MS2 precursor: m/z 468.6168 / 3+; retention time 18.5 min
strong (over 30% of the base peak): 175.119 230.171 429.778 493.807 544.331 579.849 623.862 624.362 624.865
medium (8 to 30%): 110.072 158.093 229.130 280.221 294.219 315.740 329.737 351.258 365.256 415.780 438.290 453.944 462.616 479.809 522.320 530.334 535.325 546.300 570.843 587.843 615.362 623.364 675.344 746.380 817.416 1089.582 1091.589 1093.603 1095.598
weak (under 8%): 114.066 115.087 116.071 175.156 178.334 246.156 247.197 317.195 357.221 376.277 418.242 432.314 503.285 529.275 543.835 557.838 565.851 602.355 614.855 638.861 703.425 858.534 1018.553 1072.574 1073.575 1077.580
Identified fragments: y1 +R at 175.12; y2 +A at 246.16; y3 +A at 317.20; y4 +T at 418.24; y5 +Q at 546.30; y6 +E at 675.34; y7 +A at 746.38; y8 +A at 817.42; b1++ +[TMT6plex]-K[TMT6plex] at 294.22; b2++ +A at 329.74; b3++ +A at 365.26; b4++ +E at 429.78; b5++ +Q at 493.81; b6++ +T at 544.33; b7++ +A at 579.85; b8++ +A at 615.36; y1-NH3 at 158.09; y2-NH3 at 229.13; y5-NH3 at 529.28; b6-H2O++ at 535.33; b7-H2O++ at 570.84; p-H2O+++ at 462.62; whole tag at 230.17
Putative peptide: [TMT6plex]-K[TMT6plex]AAEQTAAR
Assignment confidence: very high
Modified residues: a TMT 6/10/11-plex tag on the N-terminus and a TMT 6/10/11-plex tag on K1 | Chemical formula: C54[13C]8H108N16[15N]2O18 | Calculated monoisotopic mass: 1402.8298 Da | Share of listed intensity explained: 44% | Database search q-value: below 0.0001 | Source protein: Exosome complex component 10 (EXOSC10, Q01780) | Organism: Homo sapiens | Residues the ladder does not order: none

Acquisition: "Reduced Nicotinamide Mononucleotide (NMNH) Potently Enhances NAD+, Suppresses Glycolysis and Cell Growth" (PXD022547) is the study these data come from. Sample origin: Homo sapiens. Sample conditions: material: cultured cells. The digest was prepared with trypsin. Instrument: Orbitrap Fusion Lumos, HCD.